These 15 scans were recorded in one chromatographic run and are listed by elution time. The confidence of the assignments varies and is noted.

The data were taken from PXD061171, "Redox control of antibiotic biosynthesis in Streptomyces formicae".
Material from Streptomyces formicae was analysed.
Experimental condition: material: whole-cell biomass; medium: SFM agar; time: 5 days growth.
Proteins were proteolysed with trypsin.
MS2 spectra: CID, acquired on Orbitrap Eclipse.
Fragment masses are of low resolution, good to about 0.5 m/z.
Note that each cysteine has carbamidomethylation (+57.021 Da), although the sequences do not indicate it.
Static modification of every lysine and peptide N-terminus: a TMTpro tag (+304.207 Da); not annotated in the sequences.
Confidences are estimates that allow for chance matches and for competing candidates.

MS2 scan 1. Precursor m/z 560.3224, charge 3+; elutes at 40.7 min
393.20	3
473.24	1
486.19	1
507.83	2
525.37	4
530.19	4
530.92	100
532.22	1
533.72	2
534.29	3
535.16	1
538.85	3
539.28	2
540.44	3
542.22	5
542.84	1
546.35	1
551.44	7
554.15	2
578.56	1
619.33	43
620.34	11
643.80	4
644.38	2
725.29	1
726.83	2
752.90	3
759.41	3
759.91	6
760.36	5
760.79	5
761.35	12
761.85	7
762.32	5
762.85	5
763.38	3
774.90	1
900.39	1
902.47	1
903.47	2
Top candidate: AKHDPEFAR
Certainty: 90%
Annotation:
y3 393.20
b4++ 530.92
y5 619.33
y5 isotope 620.34
b8++ 752.90

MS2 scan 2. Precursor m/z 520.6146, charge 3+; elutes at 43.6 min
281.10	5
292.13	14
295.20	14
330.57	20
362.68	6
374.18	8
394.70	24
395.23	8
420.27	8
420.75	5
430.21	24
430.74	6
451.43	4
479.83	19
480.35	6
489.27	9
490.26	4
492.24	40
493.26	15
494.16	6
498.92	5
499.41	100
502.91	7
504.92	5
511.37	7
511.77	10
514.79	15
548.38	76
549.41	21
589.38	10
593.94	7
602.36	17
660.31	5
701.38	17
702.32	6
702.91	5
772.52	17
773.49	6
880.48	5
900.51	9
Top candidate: M[+15.9949]HAQAVIDAAGR
Certainty: 99%
Annotation:
b2++ 295.20
b3++ 330.57
y4 374.18
b4++ 394.70
b5++ 430.21
b6++ 479.83
y5 489.27
parent-H2O+++ 514.79
b2 589.38
b8++ 593.94
y6 602.36
b3 660.31
y7 701.38
y7 isotope 702.32
y8 772.52
y8 isotope 773.49
y9 900.51

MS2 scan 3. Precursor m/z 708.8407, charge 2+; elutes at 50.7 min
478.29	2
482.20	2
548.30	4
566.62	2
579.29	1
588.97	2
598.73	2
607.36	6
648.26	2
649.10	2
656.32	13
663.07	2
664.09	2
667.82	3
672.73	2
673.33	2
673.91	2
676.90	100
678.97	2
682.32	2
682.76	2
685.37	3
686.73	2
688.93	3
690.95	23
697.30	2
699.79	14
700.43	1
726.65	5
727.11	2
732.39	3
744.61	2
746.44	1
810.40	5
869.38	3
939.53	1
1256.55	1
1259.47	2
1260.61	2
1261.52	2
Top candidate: QDM[+15.9949]DEFGVR
Certainty: 90%
Annotation:
y4 478.29
b2 548.30
y5 607.36
parent-H2O++ 699.79
b4 810.40
y7 869.38

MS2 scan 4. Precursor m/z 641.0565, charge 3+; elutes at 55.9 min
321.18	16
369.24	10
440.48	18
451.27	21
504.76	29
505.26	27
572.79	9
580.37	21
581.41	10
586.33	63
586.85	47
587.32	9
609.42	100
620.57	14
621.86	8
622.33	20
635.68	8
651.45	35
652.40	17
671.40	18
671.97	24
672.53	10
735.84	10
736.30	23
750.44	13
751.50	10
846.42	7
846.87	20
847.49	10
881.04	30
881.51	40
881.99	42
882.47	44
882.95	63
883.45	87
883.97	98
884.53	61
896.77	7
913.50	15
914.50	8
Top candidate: KAAEYVAEK
Certainty: 99%
Annotation:
b1++ 369.24
b3++ 440.48
y1 451.27
b4++ 504.76
y2 580.37
y2 isotope 581.41
b5++ 586.33
y3 651.45
y3 isotope 652.40
b7++ 671.40
b8++ 736.30
y4 750.44
y5 913.50
y5 isotope 914.50

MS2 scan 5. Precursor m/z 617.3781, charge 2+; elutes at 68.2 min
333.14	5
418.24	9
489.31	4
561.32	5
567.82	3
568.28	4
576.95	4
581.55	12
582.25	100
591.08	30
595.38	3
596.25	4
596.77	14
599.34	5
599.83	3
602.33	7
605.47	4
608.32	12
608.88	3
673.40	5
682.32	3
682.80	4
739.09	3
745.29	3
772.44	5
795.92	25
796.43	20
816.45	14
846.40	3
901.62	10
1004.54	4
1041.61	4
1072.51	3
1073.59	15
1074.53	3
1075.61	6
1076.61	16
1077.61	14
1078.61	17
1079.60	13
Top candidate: IALAVESAR
Certainty: 99%
Annotation:
y3 333.14
b1 418.24
b2 489.31
y5 561.32
b3 602.33
parent-H2O++ 608.32
b4 673.40
y7 745.29
b5 772.44
y8 816.45
b6 901.62
b8-H2O 1041.61

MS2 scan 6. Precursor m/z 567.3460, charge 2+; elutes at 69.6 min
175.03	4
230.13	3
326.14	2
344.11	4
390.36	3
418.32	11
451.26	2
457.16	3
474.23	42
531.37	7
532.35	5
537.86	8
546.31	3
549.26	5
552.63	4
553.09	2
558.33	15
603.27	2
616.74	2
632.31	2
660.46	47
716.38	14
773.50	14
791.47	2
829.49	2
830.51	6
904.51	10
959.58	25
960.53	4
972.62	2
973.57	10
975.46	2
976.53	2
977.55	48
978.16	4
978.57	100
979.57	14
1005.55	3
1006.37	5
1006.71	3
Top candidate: LIEIGER
Certainty: 65%
Could also be: LLEIGER (30%)
The sequence fits with Ile and with Leu.
Annotation under the best match:
y1 175.03
y3-NH3 344.11
a1 390.36
b1 418.32
y4-NH3 457.16
y4 474.23
b2 531.37
parent-H2O++ 558.33
y5 603.27
b3 660.46
y6 716.38
b4 773.50
b5 830.51
b6 959.58
b6 isotope 960.53

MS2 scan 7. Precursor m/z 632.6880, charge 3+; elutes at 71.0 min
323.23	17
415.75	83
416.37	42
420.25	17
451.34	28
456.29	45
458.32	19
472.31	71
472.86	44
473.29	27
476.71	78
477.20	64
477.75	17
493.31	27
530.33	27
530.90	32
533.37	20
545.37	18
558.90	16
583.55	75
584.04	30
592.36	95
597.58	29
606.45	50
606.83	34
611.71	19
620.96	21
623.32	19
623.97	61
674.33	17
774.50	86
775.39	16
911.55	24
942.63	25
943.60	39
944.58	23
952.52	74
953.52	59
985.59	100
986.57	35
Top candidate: DILQHPTIEALGER
Certainty: 90%
Annotation:
b1 420.25
y9++ or y13+++ 493.31
b2 533.37
y5 545.37
b8++ 611.71
y6 674.33
b4 774.50
b4 isotope 775.39
b5 911.55
y9 985.59
y9 isotope 986.57

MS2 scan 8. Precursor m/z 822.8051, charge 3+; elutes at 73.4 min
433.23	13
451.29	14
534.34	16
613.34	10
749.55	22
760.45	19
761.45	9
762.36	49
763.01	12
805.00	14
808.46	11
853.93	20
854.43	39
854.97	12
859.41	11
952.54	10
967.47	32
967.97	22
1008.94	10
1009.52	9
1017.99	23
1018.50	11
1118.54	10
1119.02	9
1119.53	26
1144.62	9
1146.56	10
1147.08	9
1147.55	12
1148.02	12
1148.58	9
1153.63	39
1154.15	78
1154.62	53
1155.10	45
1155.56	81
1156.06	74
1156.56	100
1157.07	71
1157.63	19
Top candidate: QTPEVPLRPYMSAQLK
Certainty: 90%
Annotation:
b1 433.23
y1 451.29
b2 534.34
b8++ or b3-H2O 613.34
b4 760.45
b4 isotope 761.45
y12++ 854.43
b5 859.41
y14++ 967.47
y15++ 1017.99
y7 1144.62

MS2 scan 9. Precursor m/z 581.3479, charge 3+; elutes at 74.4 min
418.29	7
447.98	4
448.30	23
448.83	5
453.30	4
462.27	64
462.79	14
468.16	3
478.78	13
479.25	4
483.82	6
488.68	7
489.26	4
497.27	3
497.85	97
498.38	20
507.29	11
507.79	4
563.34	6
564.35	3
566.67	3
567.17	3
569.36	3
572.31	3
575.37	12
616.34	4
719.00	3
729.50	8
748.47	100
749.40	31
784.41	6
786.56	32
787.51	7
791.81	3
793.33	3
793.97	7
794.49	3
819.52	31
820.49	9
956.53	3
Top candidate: LPTLGHAPYTVLR
Certainty: 99%
Annotation:
b1 418.29
b6++ 462.27
y8++ 478.78
b7++ 497.85
y9++ 507.29
parent-H2O+++ 575.37
b3 616.34
b4 729.50
y6 748.47
y6 isotope 749.40
b5 786.56
b5 isotope 787.51
y7 819.52
y7 isotope 820.49
y8 956.53

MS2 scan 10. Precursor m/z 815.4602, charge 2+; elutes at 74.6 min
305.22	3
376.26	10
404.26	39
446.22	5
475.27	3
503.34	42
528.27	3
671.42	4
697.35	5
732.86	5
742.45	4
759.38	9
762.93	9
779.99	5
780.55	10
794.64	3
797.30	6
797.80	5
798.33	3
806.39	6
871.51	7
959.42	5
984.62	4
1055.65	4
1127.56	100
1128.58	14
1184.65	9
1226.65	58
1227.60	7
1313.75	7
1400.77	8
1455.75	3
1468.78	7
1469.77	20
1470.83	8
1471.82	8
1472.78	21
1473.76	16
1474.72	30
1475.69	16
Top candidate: VVPAAELAEEAAR
Certainty: 99%
Annotation:
a1 376.26
b1 404.26
y4 446.22
a2 475.27
b2 503.34
b4 671.42
b5 742.45
y7 759.38
parent-H2O++ 806.39
b6 871.51
y9 959.42
b7 984.62
b8 1055.65
y11 1127.56
y11 isotope 1128.58
b9 1184.65
y12 1226.65
y12 isotope 1227.60
b10 1313.75
b12 1455.75

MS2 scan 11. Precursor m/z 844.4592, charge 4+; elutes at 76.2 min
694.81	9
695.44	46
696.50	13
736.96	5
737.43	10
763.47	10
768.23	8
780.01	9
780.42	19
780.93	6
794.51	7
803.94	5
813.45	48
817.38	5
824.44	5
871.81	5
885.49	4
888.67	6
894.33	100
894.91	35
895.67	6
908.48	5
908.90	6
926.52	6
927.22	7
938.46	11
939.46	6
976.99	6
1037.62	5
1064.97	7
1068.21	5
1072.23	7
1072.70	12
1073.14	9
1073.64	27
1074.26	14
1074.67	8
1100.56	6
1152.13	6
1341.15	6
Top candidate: TLEDYFPNKVHQQEVNEPFK
Certainty: 99%
Annotation:
b12+++ 694.81
y3 695.44
y3 isotope 696.50
b13+++ 737.43
b4 763.47
y10++ or b14+++ 780.42
b15+++ 813.45
y4 824.44
b17+++ 894.33
b5 926.52
y5 938.46
y5 isotope 939.46
b11++ 976.99
y6 1037.62
b6 1073.64

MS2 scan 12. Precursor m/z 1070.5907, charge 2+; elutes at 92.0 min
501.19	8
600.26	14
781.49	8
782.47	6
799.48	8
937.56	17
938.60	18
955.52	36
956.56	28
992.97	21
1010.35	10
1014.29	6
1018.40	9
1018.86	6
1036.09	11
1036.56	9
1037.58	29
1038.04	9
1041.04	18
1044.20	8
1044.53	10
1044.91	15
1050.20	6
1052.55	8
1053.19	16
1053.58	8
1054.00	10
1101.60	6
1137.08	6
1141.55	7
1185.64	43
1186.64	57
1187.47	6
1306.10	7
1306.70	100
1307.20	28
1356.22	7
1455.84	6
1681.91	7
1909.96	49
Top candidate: ISIYFAADLRPELDGR
Certainty: 60%
Annotation:
b3-H2O 600.26
b4 781.49
y8-H2O 937.56
y8-NH3 938.60
y8 955.52
b7-H2O or y9-H2O 1052.55
y9-NH3 or b7-NH3 1053.58
y10 1141.55
b8 1185.64

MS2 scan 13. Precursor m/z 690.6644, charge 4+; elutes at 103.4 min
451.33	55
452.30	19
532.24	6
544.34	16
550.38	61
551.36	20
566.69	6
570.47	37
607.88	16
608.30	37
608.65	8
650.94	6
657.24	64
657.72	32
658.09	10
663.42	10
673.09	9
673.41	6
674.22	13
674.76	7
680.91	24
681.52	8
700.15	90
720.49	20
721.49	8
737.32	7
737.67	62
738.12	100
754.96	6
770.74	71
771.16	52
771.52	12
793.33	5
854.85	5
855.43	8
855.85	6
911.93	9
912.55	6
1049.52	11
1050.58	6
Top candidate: ETLGKEEIAEIFAGIVK
Certainty: 90%
Annotation:
y1 451.33
y1 isotope 452.30
y2 550.38
y2 isotope 551.36
y3 663.42
y4 720.49
y4 isotope 721.49
b8++ 754.96
b10++ 854.85
b11++ 911.93
b14++ 1049.52

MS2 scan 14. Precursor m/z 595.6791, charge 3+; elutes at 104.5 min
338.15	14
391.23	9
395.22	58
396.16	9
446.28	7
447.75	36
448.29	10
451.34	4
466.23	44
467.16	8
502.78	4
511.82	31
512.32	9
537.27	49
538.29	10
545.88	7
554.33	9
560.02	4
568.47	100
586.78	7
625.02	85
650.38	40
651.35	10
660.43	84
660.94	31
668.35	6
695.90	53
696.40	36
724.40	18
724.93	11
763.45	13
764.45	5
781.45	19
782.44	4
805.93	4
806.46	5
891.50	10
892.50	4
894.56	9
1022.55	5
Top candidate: YAELLQLIAAGYR
Certainty: 99%
Annotation:
y2 338.15
b4++ 391.23
y3 395.22
y3 isotope 396.16
y8++ 446.28
y4 466.23
y4 isotope 467.16
b6++ 511.82
y5 537.27
y5 isotope 538.29
b7++ 568.47
b8++ 625.02
y6 650.38
y6 isotope 651.35
b9++ 660.43
b3 668.35
b10++ 695.90
b11++ 724.40
y7 or b4-H2O 763.45
b4 781.45
b4 isotope 782.44
b12++ 806.46
y8 891.50
y8 isotope 892.50
b5 894.56
b6 1022.55

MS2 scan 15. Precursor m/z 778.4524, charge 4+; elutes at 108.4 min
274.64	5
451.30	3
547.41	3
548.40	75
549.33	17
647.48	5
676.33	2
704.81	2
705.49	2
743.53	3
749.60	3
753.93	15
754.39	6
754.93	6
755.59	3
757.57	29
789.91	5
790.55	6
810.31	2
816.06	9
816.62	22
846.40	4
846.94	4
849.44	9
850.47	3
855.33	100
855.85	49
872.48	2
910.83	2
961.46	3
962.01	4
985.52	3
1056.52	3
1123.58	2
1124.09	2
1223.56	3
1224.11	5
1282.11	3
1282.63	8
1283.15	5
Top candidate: YGILVGDTDLGVALETQTLSLVPK
Certainty: 60%
Annotation:
y2++ 274.64
y1 451.30
y2 548.40
y2 isotope 549.33
y3 647.48
y4-NH3 743.53
b12++ 754.39
b13++ 789.91
b14++ 846.40
b16++ 961.46
b8 1123.58